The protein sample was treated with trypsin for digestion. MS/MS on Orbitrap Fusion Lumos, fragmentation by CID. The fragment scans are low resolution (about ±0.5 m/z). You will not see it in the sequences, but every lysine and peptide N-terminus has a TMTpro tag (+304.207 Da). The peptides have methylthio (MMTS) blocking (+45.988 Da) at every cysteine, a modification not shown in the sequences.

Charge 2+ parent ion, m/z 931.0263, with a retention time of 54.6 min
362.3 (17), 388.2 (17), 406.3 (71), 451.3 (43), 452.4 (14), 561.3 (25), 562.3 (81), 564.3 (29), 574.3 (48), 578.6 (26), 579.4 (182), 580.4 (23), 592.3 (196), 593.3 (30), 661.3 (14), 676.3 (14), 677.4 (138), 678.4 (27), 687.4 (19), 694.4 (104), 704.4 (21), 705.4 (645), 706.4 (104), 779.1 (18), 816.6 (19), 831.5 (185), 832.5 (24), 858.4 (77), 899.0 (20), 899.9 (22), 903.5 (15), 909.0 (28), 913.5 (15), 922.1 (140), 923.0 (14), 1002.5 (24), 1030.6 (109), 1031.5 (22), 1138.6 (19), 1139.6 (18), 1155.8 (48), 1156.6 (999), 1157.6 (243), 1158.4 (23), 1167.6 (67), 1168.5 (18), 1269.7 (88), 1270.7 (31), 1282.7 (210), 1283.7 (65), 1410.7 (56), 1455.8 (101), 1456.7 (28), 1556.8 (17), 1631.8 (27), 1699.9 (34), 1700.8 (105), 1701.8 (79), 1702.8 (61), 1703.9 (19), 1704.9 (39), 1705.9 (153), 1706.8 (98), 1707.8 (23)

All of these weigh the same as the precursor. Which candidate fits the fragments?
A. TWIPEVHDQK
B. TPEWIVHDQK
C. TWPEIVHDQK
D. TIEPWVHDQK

It's A: TWIPEVHDQK.

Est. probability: 0.99
Assigned peaks: {"y7": 1156.6, "b3": 705.4, "y7 M+1": 1157.6, "b8": 1282.7, "b2": 592.3, "y4": 831.5, "y2": 579.4, "precursor-H2O^2": 922.1, "a3 or y3-NH3": 677.4, "b6": 1030.6, "b3 M+1": 706.4, "y3": 694.4, "y9": 1455.8, "y8": 1269.7, "y2-NH3": 562.3, "b1": 406.3, "b7": 1167.6, "b8 M+1": 1283.7, "b9": 1410.7, "b2-H2O": 574.3, "y1": 451.3, "y8 M+1": 1270.7, "b2 M+1": 593.3, "a2": 564.3, "y9 M+1": 1456.7, "y2-H2O": 561.3, "a6": 1002.5, "y4 M+1": 832.5, "y2 M+1": 580.4, "b6 M+1": 1031.5, "b3-H2O": 687.4, "y7-H2O": 1138.6, "b7 M+1": 1168.5, "y1 M+1": 452.4}